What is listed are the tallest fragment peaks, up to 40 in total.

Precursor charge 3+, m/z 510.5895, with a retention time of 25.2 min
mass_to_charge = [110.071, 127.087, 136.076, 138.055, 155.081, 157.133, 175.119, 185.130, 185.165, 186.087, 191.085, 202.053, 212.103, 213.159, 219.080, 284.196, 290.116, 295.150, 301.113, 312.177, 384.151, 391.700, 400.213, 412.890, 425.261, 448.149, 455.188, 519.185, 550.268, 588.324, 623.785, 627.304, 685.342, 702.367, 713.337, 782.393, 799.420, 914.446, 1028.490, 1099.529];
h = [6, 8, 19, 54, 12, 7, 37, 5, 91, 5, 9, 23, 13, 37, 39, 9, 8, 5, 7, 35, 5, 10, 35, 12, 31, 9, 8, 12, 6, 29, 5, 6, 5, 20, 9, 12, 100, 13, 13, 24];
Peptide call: VLAM(+15.99)ANDPNYLHR
Match probability: 0.98
Alternatives: none
Chemical formula: C66H104N20O20S; Backbone bonds with an ion: 11 of 12; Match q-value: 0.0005
Identified fragments:
* 110.071 = immonium H
* 136.076 = immonium Y
* 157.133 = int(LA-CO)
* 175.119 = y1
* 185.130 = int(LA)
* 185.165 = a2
* 186.087 = int(AN)
* 191.085 = int(AM(+15.99)-CO)
* 212.103 = int(PN)
* 213.159 = b2
* 219.080 = int(AM(+15.99))
* 284.196 = b3
* 290.116 = int(AM(+15.99)A)
* 295.150 = y2-NH3
* 301.113 = int(AND)
* 312.177 = y2
* 391.700 = y6-NH3++
* 400.213 = y6++
* 425.261 = y3
* 448.149 = int(M(+15.99)AND)
* 550.268 = y9++
* 588.324 = y4
* 623.785 = y10++
* 685.342 = y5-NH3
* 702.367 = y5
* 782.393 = y6-NH3
* 799.420 = y6
* 914.446 = y7
* 1028.490 = y8
* 1099.529 = y9

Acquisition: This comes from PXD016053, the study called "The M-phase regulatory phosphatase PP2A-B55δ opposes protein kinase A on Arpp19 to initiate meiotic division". Sample: Xenopus laevis. Proteolytic enzyme: trypsin. MS instrument: Q Exactive Plus.